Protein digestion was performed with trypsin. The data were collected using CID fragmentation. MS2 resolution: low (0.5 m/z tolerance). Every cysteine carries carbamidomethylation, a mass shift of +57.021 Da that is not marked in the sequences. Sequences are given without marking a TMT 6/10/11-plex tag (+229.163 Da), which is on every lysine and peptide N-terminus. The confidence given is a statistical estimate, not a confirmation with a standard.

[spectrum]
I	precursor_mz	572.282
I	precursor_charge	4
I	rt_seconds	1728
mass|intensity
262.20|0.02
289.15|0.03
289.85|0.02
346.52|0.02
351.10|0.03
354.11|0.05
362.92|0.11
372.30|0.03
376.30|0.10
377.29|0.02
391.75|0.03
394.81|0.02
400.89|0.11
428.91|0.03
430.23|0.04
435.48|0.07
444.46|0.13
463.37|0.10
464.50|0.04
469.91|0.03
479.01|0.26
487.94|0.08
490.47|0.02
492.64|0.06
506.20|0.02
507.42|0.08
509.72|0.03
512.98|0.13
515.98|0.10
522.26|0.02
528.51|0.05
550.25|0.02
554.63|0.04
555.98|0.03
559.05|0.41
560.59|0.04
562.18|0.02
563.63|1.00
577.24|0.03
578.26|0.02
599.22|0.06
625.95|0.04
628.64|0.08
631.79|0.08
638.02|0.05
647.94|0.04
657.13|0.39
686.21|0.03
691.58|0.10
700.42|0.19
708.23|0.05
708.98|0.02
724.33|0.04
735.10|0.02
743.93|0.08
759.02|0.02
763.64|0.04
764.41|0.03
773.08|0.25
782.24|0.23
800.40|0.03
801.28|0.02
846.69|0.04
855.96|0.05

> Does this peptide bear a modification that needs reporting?
No, there is none to report.

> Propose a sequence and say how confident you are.
SGPGASGGSSGDPDGFFNSK, 99%

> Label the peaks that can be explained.
- y4++, 362.92
- y1, 376.30
- y1 M+1, 377.29
- b8++, 400.89
- b9++, 444.46
- y2, 463.37
- y2 M+1, 464.50
- b10-H2O++, 479.01
- b10++, 487.94
- y3, 577.24
- b5, 599.22
- y9++, 628.64
- y10++, 657.13
- y11-H2O++, 691.58
- y11++, 700.42
- y4, 724.33
- y12++, 743.93
- b16++ or b8-H2O, 782.24
- b8, 800.40

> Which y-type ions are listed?
y1, y2, y3, y4, y9, y10, y11 and y12.